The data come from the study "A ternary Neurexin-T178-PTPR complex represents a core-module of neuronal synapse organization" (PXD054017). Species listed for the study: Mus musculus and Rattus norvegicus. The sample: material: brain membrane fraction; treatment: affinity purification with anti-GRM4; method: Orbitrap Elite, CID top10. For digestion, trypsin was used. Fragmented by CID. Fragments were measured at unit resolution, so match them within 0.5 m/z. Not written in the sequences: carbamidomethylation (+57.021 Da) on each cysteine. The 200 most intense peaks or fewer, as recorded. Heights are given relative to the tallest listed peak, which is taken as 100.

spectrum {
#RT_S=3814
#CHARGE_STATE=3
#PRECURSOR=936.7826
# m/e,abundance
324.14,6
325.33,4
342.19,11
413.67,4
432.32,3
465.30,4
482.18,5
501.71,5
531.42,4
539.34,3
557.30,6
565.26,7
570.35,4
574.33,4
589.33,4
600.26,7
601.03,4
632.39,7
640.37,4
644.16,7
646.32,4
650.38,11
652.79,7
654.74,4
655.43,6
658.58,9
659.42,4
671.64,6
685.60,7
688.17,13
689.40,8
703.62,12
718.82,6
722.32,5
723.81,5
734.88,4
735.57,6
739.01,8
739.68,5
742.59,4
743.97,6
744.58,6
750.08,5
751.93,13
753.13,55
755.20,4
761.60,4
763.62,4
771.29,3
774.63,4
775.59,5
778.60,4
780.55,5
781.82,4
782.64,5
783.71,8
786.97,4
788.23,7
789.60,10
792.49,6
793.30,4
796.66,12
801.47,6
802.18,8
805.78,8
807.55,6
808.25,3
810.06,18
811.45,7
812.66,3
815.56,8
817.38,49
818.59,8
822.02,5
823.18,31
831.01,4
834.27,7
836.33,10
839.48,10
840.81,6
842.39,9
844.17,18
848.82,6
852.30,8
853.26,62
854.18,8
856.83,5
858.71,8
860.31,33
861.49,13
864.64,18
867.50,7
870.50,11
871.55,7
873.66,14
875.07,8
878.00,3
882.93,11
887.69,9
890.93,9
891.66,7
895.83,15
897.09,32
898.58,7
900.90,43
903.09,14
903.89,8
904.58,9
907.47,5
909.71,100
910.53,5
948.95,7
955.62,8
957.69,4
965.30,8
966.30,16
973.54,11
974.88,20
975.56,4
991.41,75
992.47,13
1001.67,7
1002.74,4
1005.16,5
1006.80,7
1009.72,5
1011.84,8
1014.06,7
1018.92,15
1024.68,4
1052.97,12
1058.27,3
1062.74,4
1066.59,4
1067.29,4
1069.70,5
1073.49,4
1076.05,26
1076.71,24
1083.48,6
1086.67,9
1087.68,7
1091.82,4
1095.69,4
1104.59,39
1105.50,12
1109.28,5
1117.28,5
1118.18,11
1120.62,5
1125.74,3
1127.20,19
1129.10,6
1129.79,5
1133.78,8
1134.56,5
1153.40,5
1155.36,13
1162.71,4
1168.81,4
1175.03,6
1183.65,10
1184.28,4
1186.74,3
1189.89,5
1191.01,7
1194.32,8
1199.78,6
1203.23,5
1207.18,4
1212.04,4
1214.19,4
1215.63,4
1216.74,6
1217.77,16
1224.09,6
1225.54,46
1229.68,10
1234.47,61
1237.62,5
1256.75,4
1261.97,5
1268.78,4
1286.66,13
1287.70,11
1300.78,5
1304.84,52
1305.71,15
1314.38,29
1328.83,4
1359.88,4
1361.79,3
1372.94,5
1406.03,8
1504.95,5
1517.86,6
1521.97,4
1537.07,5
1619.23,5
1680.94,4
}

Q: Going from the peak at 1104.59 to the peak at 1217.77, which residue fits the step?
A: The observed gap, 113.18, agrees with the residue mass of leucine or isoleucine (L/I), 113.08.

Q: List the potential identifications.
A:
1) TVDKSTGKPTLYNVSLIMSDTGGTCY | high, 99%

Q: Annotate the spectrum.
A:
* 342.19 = y2+
* 531.42 = b5+
* 557.30 = y5+
* 632.39 = b6+
* 658.58 = y6+
* 659.42 = y6+ 13C
* 703.62 = b13++
* 753.13 = b14++
* 789.60 = b23+++ or a8+
* 796.66 = b15++
* 817.38 = b8+
* 823.18 = b24+++
* 842.39 = y8-H2O+
* 844.17 = b16-H2O++
* 853.26 = b16++
* 860.31 = y8+
* 861.49 = y8+ 13C
* 909.71 = b17++
* 966.30 = b18-H2O++
* 991.41 = y9+
* 992.47 = y9+ 13C
* 1018.92 = b19++
* 1076.05 = b20++
* 1104.59 = y10+
* 1105.50 = y10+ 13C
* 1155.36 = b22++
* 1217.77 = y11+
* 1234.47 = b24++
* 1286.66 = y12-H2O+
* 1287.70 = y12-H2O+ 13C
* 1304.84 = y24++ or y12+
* 1314.38 = b25++
* 1406.03 = b13+
* 1504.95 = b14+